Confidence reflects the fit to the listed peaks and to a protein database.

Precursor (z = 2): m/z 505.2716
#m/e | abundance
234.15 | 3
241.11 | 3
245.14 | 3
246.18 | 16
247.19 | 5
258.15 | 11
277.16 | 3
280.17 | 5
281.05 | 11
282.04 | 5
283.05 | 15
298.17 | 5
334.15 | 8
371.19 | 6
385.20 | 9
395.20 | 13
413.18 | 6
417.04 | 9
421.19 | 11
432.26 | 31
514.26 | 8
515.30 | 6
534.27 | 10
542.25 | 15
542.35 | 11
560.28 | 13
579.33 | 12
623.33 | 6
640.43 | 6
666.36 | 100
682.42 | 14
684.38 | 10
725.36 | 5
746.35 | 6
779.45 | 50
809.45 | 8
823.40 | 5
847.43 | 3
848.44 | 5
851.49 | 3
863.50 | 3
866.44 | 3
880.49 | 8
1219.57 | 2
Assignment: ETLSFWVK
Confidence: confident, 99%
Formula: C49H72N10O13; Monoisotopic mass: 1008.5280 Da; Bond coverage: 6 of 7; Order taken from the database: V7-K8
Explained peaks: 246.18 y2, 432.26 y3, 560.28 b5-H2O, 579.33 y4, 666.36 y5, 746.35 b6-H2O, 779.45 y6, 880.49 y7

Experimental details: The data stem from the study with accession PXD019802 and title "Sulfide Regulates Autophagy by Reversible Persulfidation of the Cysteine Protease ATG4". Sample species: Arabidopsis thaliana. Leaf proteins were tag-switch labelled and persulfidated proteins enriched on streptavidin beads, TCA/acetone precipitated and trypsin digested. Analysis by nano-LC-MS/MS on a TripleTOF 5600, with DDA for the spectral library and SWATH-DIA for quantitation. Sample conditions: genotype: wild type; material: leaf; treatment: abscisic acid; time: 3 h; medium: soil; extract: persulfidated proteins (tag-switch, streptavidin enrichment). Protease for the digest: trypsin. Spectra were acquired on TripleTOF 5600.